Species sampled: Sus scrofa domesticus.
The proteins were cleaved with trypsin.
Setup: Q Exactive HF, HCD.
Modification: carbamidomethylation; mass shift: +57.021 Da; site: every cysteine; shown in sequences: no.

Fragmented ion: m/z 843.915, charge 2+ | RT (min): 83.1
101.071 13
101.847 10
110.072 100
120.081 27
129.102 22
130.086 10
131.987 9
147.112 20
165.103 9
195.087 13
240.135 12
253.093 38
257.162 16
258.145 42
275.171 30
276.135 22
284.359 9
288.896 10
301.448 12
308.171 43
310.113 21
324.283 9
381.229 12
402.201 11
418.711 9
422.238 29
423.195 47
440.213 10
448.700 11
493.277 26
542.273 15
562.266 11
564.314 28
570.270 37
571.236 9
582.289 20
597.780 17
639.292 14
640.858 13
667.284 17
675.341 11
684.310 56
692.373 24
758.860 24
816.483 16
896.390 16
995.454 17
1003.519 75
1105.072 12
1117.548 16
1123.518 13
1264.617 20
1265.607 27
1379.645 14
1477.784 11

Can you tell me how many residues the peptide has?
It has 15 residues.

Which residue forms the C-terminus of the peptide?
Lysine [K].

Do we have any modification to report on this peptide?
No.

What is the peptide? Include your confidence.
LGHDFNPDVQAAFQK
Reliability: confident

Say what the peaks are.
147.11	y1
275.17	y2
422.24	y3
493.28	y4
564.31	y5
692.37	y6
1003.52	y9
1117.55	y10
1264.62	y11
1379.65	y12
758.86	y13++
308.17	b3
423.20	b4
570.27	b5
684.31	b6
896.39	b8
448.70	b8++
995.45	b9
1123.52	b10
562.27	b10++
597.78	b11++
1265.61	b12
129.10	y1-H2O
130.09	y1-NH3
257.16	y2-H2O
258.15	y2-NH3
675.34	y6-NH3
667.28	b6-NH3
542.27	a5
195.09	int. GH
253.09	int. HD
276.14	int. FQ
310.11	int. GHD
440.21	int. PDVQ
582.29	int. PDVQAA
101.07	Imm-Q
110.07	Imm-H
120.08	Imm-F

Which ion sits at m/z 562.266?
The signal at m/z 562.266 corresponds to b10++, namely the first 10 residues (LGHDFNPDVQ), charge 2+.

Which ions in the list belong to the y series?
y1, y2, y3, y4, y5, y6, y9, y10, y11, y12 and y13.